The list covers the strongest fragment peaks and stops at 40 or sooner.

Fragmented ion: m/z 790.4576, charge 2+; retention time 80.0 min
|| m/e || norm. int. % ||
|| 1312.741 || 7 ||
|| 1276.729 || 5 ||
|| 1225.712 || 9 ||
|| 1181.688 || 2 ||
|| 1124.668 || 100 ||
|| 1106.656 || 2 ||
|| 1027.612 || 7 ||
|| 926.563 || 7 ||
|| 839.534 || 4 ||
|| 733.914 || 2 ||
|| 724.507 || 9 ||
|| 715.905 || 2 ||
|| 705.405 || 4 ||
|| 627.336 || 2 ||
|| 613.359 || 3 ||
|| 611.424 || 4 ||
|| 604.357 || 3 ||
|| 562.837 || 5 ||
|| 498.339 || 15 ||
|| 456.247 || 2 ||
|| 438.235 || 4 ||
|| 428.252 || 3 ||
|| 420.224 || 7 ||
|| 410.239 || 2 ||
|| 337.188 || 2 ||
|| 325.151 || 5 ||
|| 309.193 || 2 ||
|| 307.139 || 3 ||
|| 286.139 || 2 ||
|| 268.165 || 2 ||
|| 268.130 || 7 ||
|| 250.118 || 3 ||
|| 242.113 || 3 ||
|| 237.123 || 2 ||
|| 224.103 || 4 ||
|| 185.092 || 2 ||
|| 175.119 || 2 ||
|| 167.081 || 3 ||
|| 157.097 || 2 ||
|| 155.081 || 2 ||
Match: IGPSTPTSDLLPLLR (confidence 0.99)
Modified residues: none; Precursor mass error: +1.6 ppm; Bonds covered: 12 of 14; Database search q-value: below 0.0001; Species: Sordaria macrospora
Fragment assignments: 1124.668 (y10) | 498.339 (y4) | 1225.712 (y11) | 724.507 (y6) | 1312.741 (y12) | 926.563 (y8) | 1027.612 (y9) | 268.130 (int. PST-H2O) | 562.837 (y10 2+) | 839.534 (y7) | 611.424 (y5) | 705.405 (y13 2+) | 438.235 (b5-H2O) | 224.103 (int. GPS-H2O) | 604.357 (y11-H2O 2+) | 613.359 (y11 2+) | 167.081 (int. PS-H2O) | 242.113 (int. GPS) | 428.252 (a5) | 286.139 (int. PST) | 175.119 (y1) | 155.081 (int. GP) | 1106.656 (y10-H2O) | 456.247 (b5) | 337.188 (b4-H2O) | 185.092 (int. PS) | 627.336 (int. PTSDLL) | 733.914 (y14 2+) | 157.097 (int. PS-CO) | 268.165 (b3)

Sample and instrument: Species sampled: Sordaria macrospora. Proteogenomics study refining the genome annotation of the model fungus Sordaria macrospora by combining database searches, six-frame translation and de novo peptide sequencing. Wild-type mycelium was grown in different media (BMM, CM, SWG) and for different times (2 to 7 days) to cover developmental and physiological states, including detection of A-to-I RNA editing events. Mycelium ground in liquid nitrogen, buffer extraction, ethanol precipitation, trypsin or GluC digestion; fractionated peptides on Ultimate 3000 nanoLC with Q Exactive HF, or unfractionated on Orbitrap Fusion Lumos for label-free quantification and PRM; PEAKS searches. Experimental condition: strain: R19027 (wild type); genotype: wild type; genome: PRJNA391581; material: mycelium; time: 7 days; medium: BMM liquid medium; method: trypsin digestion, pH 8. The proteins were cleaved with trypsin.